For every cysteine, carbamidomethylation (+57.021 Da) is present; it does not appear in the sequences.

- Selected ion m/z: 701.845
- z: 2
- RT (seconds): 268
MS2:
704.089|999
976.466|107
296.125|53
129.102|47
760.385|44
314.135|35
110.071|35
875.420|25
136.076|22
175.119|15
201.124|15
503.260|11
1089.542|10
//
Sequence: DPTITDGSLSGPSR - 90%
Mods: none
Elemental formula: C57H95N17O24
Calculated monoisotopic mass: 1401.6736 Da
Bond coverage: 6 of 13
Neutral mass: 1401.675 Da
Residues the ladder does not order: D1-T3, G7-L9, S10-S13
Explained peaks: 175.119 [y1], 296.125 [b3-H2O], 314.135 [b3], 503.260 [y5], 760.385 [y8], 875.420 [y9], 976.466 [y10], 1089.542 [y11]

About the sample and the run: Sample origin: Mus musculus. Sample conditions: extract: 80% acetonitrile supernatant, HLB solid phase extraction, reduced and alkylated peptides. The peptides under study were measured in the absence of a protease digestion step. The instrument used was Q Exactive.